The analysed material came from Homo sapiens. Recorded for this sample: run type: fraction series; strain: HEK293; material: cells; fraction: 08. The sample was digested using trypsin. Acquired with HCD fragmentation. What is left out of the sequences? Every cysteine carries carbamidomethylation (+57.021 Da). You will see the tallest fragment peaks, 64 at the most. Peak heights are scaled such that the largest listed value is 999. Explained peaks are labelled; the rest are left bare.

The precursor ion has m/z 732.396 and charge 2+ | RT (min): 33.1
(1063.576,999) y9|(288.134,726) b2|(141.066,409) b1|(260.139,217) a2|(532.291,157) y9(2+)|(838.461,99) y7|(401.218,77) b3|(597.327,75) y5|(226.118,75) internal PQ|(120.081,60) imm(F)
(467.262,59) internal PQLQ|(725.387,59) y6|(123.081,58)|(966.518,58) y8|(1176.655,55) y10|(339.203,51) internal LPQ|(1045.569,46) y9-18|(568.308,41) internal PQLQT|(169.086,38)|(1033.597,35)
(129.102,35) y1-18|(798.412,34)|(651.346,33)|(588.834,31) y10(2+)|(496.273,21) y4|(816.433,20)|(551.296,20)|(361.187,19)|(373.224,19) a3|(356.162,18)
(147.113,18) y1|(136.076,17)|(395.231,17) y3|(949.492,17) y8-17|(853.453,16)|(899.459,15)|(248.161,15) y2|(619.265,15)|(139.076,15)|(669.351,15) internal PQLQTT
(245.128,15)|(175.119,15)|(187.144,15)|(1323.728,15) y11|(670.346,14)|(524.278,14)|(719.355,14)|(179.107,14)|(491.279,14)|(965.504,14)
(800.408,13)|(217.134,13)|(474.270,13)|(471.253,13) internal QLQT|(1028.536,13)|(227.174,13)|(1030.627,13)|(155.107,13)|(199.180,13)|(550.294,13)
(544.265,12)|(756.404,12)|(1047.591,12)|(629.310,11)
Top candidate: (carb)-PFLPQLQTTFTK (confident, 99%)
Chemical formula: C69H106N16O19
Monoisotopic mass: 1462.7820 Da
Share of listed intensity explained: 84%
Protein match: Stalled ribosome sensor GCN1 (GCN1, Q92616)
Location: 2343-2354
Taxon: Homo sapiens
Neutral mass: 1462.777 Da